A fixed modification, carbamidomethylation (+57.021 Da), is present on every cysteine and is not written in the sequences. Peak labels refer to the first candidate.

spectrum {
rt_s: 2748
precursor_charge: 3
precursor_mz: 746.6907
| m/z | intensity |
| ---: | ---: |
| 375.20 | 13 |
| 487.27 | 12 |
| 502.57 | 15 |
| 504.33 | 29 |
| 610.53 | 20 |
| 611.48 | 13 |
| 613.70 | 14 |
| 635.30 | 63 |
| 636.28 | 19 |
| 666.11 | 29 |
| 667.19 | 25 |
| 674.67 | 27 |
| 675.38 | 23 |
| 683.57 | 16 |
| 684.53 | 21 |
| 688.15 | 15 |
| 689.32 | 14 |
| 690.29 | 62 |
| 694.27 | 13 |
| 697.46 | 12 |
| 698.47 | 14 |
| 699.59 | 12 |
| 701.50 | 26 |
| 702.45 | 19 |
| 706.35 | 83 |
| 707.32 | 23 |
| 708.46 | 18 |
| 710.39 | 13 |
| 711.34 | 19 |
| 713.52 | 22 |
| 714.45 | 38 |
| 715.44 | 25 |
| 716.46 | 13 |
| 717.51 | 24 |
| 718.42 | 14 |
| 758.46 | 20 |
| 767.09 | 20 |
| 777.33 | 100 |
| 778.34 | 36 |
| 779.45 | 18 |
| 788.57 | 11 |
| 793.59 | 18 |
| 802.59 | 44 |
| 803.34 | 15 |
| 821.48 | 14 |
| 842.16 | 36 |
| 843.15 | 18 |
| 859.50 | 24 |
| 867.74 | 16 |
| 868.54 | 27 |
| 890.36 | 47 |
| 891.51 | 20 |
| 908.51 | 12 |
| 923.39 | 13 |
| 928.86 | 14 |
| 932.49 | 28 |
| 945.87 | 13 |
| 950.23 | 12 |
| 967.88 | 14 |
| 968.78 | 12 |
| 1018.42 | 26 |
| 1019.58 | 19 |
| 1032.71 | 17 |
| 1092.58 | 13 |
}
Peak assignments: y3 375.20, y4 504.33, y5 635.30, y6 706.35, y7 777.33, y8 890.36, y9 1018.42, b8 821.48, b11 1092.58, b15++ 767.09, b16++ 802.59, b19++ 967.88, b20++ 1032.71, b18++ or b9-H2O 932.49, y5 13C 636.28, y6 13C 707.32, y7 13C 778.34, y8 13C 891.51, y9 13C 1019.58
Peptide: AHQLAGNEEAAQQLAAMEAER
Confidence: high, 99%
Modified residues: none
Theoretical neutral mass: 2237.0495 Da
Backbone bonds with an ion: 11 of 20
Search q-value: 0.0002
Source protein: Uncharacterized protein (TCDM_07553, V5B9S2)
Position in protein: 279-299
Species: Trypanosoma cruzi
Order not fixed by the main ion series: A1-E8, E9-A11

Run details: The origin of the sample is Trypanosoma cruzi Dm28c. Experimental condition: strain: Dm28c; genotype: wild type. Protease used: trypsin. Analysis was carried out on LTQ Orbitrap XL ETD. MS2 resolution: low (0.5 m/z tolerance).